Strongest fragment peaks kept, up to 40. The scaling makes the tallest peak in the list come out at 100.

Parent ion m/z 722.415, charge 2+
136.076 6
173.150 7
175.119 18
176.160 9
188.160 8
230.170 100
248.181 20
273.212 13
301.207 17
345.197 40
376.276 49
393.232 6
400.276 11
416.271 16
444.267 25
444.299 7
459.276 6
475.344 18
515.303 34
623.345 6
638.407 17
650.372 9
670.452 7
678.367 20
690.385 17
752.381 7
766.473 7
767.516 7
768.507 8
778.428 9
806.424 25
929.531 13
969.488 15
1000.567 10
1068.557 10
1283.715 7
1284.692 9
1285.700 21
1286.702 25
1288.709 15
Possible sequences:
* [TMT6plex]-DVAYQYVK[TMT6plex], 0.99
Molecular formula: C62[13C]8H108N12[15N]2O18
Monoisotopic mass: 1442.8175 Da
Matched intensity: 63%
Backbone bonds with an ion: 7 of 7
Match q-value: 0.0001
Species: Rattus norvegicus
Observed mass: 1442.815 Da
Stretches of unproven order: none
Peak identities: Imm-Y 136.076; intact tag 230.170; b1 345.197; y1 376.276; a2 416.271; b2 444.267; y2 475.344; b3 515.303; y3 638.407; a4 650.372; b4 678.367; y4 766.473; a5 778.428; b5 806.424; y5 929.531; b6 969.488; y6 1000.567; b7 1068.557

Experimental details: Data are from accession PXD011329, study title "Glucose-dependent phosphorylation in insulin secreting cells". Sample organism: Rattus norvegicus. Experimental condition: strain: INS-1E; material: cell lysate; medium: Krebs-Ringer bicarbonate HEPES buffer; multiplexed conditions: high glucose 16.7 mM and low glucose 2.5 mM at 5, 30 and 60 min. Protease used: trypsin. Acquisition instrument: LTQ Orbitrap Elite.